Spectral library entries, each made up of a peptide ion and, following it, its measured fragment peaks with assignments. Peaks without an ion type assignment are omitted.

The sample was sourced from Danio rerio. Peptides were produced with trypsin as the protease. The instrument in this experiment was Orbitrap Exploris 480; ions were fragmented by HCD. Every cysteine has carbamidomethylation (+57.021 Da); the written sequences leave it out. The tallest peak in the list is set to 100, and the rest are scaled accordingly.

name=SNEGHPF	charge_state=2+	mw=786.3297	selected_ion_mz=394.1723
mz	I	annotation
110.071	80	immonium H
120.081	31	immonium F
174.088	11	a2
185.056	28	b2-NH3
202.083	36	b2
263.139	100	y2
306.118	12	internal-EGH-H2O
324.130	40	internal-EGH
457.220	18	y4
568.250	17	y5-H2O
586.262	26	y5
683.279	29	y6-NH3
ID confidence: probable

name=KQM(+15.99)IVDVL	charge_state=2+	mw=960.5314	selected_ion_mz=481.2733
mz	I	annotation
132.102	72	y1
231.171	12	y2
404.197	8	b3
517.281	26	b4
588.352	7	a5
616.351	17	b5
667.377	16	b6-CH4SO
731.376	100	b6
766.445	10	b7-CH4SO
830.441	17	b7
ID confidence: secure

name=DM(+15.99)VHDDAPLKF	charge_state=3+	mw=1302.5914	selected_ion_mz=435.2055
mz	I	annotation
110.071	27	immonium H
120.081	100	immonium F
166.087	33	y1
252.664	24	y4++
263.072	7	b2
277.153	6	y2-NH3
294.182	31	y2
339.240	8	internal-PLK
365.132	12	b6++
368.120	9	internal-HDD
407.266	9	y3
439.159	13	internal-HDDA
467.193	6	internal-VHDD
504.318	38	y4
665.255	10	b6-CH4SO
729.252	15	b6
800.290	22	b7
ID confidence: secure

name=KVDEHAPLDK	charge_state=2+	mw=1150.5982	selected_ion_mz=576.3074
mz	I	annotation
110.071	12	immonium H
129.102	100	y1-H2O
130.086	17	y1-NH3
147.113	27	y1
200.177	3	a2
210.161	3	b2-H2O
211.143	5	b2-NH3
228.170	4	b2
244.129	6	y2-H2O
262.140	32	y2
267.110	3	internal-EH
326.172	11	b3-NH3
338.147	3	internal-EHA
340.677	3	b6++
343.200	6	b3
375.226	6	y3
382.135	7	internal-DEH
389.199	4	b7++
397.207	3	internal-APLD
453.171	14	internal-DEHA
454.268	5	y4-H2O
462.726	9	y8++
472.279	58	y4
481.202	3	internal-VDEH
503.254	12	b9++
512.258	9	y9++
525.308	3	y5-H2O
543.316	21	y5
567.303	8	p-H2O++
567.797	21	p-NH3++
591.293	3	b5-H2O
609.298	16	b5
652.343	10	a6
662.330	5	b6-H2O
663.312	12	b6-NH3
680.343	43	b6
777.385	3	b7
791.410	3	y7-H2O
809.416	11	y7
862.478	4	a8
890.471	13	b8
906.446	3	y8-H2O
924.444	45	y8
1005.500	19	b9
1023.513	27	y9
ID confidence: secure

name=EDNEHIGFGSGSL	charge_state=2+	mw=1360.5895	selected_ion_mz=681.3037
mz	I	annotation
110.071	15	immonium H
117.066	12	internal-GS-CO
120.081	100	immonium F
132.102	66	y1
145.061	31	internal-GS
201.123	18	y2-H2O
217.081	25	a2
219.134	49	y2
227.067	10	b2-H2O
232.093	11	internal-SGS
245.078	14	b2
258.146	18	y3-H2O
276.158	12	y3
318.183	22	internal-IGF
597.225	20	a5
607.209	38	b5-H2O
625.220	55	b5
720.301	22	b6-H2O
738.306	36	b6
777.315	31	b7-H2O
795.326	22	b7
924.385	19	b8-H2O
942.393	23	b8
981.395	21	b9-H2O
999.427	18	b9
1068.444	15	b10-H2O
1086.449	10	b10
1125.464	16	b11-H2O
1143.475	17	b11
1212.495	18	b12-H2O
1230.505	12	b12
ID confidence: secure